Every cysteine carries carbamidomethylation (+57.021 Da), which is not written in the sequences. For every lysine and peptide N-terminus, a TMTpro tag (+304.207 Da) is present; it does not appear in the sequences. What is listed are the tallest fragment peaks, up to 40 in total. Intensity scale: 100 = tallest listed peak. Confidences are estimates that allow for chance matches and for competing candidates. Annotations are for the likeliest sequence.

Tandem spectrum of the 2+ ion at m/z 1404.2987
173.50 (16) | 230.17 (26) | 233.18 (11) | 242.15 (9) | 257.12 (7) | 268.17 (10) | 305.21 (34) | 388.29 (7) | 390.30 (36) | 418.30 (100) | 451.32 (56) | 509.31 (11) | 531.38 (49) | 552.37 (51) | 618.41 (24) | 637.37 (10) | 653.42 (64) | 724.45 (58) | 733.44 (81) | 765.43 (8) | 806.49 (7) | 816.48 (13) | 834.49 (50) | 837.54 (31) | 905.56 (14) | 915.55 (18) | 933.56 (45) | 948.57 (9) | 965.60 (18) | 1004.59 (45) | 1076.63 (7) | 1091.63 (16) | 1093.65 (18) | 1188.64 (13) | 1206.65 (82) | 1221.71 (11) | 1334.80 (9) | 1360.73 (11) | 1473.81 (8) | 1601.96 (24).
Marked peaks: 242.15 -> int LQ; 257.12 -> int QQ; 268.17 -> int PGI; 305.21 -> cleaved tag; 390.30 -> a1+; 418.30 -> b1+; 451.32 -> y1+; 509.31 -> int PGILQ; 531.38 -> b2+; 552.37 -> y2+; 618.41 -> b3+; 637.37 -> int PGILQQ; 653.42 -> y3+; 724.45 -> y4+; 733.44 -> b4+; 806.49 -> a5+; 816.48 -> b5-H2O+; 834.49 -> b5+; 837.54 -> y5+; 905.56 -> a6+; 915.55 -> b6-H2O+; 933.56 -> b6+; 948.57 -> y6-NH3+; 965.60 -> y6+; 1004.59 -> b7+; 1076.63 -> y7-NH3+; 1091.63 -> b8+; 1093.65 -> y7+; 1188.64 -> b9-H2O+; 1206.65 -> b9+; 1221.71 -> y8+; 1334.80 -> y9+; 1360.73 -> b11+; 1473.81 -> b12+; 1601.96 -> y12+
First choice: LLSDTVASDPGILQQQLATTK
Chance of being right: 99%
Other contenders: none
PTMs: only the fixed ones | Molecular formula: C111[13C]14H213N27[15N]4O40 | Theoretical neutral mass: 2806.5937 Da | Mass error: -3.9 ppm | Bond coverage: 19 of 20 | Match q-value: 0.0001 | From protein: Microtubule-actin cross-linking factor 1 (Macf1, D3ZHV2) | Position in protein: 1958-1978 | Species: Rattus norvegicus | Precursor neutral mass: 2806.583 Da

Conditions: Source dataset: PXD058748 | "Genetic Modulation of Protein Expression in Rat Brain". Sample species: Rattus norvegicus. Protease: trypsin. The instrument was Orbitrap Fusion, and the fragmentation method was HCD.